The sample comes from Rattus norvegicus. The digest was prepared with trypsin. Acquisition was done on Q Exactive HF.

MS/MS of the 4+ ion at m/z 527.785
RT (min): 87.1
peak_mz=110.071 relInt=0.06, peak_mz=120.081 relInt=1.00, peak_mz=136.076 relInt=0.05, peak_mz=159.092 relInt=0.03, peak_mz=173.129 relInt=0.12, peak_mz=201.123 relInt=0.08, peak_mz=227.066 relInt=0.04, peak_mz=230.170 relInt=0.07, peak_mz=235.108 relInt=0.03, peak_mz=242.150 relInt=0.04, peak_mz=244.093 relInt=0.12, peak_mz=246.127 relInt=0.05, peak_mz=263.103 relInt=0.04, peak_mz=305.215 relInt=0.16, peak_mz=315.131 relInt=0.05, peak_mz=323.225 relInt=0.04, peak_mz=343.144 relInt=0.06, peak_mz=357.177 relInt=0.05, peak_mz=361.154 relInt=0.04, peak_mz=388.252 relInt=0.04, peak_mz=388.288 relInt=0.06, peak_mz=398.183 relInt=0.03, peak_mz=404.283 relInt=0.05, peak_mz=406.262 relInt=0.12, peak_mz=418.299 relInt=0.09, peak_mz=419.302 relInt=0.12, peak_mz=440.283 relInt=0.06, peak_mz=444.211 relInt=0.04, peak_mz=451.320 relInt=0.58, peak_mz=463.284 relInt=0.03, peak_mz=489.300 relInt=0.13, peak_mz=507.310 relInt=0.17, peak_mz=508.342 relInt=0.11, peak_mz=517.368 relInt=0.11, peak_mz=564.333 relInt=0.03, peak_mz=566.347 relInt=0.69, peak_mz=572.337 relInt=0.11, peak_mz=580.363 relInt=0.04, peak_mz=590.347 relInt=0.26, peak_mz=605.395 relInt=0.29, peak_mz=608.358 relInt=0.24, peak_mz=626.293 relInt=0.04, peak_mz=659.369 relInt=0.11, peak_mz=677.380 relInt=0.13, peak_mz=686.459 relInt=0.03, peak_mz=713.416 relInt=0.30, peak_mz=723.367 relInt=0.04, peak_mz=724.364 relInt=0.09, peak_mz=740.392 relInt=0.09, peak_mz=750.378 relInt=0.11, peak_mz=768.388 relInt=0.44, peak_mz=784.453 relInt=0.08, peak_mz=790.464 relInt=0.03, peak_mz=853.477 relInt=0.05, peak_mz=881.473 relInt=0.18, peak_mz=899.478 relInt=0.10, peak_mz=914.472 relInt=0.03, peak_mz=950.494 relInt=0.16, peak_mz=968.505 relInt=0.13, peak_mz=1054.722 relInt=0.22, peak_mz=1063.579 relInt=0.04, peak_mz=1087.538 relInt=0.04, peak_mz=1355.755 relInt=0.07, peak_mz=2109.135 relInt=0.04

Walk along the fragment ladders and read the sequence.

The neutral mass of the precursor (m/z 527.785, 4+) is 2107.111 Da.

y ladder from the C-terminus, baseline water + proton = 19.018:
y1 451.320: +432.302 = K(+304.21)
y2 566.347: +115.027 = D
y3 713.416: +147.069 = F
y4 784.453: +71.037 = A
y5 899.478: +115.025 = D
Gap between the last y ion and the whole peptide (MH+): 1208.64 = unidentified residues

b series, reading in from the N-terminus, initial value a proton (1.007):
b1 406.262: +405.255 = T with the terminal +304.21
b2 507.310: +101.048 = T
b3 608.358: +101.048 = T
b4 768.388: +160.030 = C(+57.02)
b5 881.473: +113.085 = L/I
b6 968.505: +87.032 = S

Joining the ladders at b 968.505 and y 899.478: 241.14 = a gap consistent with L/I + Q

What the steps support is (+304.21)-TTTC(+57.02)LS[241.14]DAFDK(+304.21); they leave the rest open. Any L could be I.

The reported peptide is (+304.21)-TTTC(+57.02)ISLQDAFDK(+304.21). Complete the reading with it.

LQ weighs 241.143, for the gap of 241.14.
Whole peptide: calculated 2107.112 Da, measured 2107.111.

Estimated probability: 99%
Assignments: 451.32 -> y1, 566.35 -> y2, 713.42 -> y3, 784.45 -> y4, 899.48 -> y5, 406.26 -> b1, 507.31 -> b2, 608.36 -> b3, 768.39 -> b4, 881.47 -> b5, 968.51 -> b6, 489.30 -> b2-H2O, 590.35 -> b3-H2O, 750.38 -> b4-H2O, 950.49 -> b6-H2O, 1063.58 -> b7-H2O, 580.36 -> a3, 740.39 -> a4, 853.48 -> a5, 173.13 -> int(IS-CO), 201.12 -> int(IS), 235.11 -> int(FD-CO), 242.15 -> int(LQ), 244.09 -> int(QD), 263.10 -> int(FD), 315.13 -> int(QDA), 343.14 -> int(C(+57.02)IS-H2O), 357.18 -> int(LQD), 361.15 -> int(C(+57.02)IS), 444.21 -> int(SLQD), 120.08 -> immonium F, 305.22 -> intact tag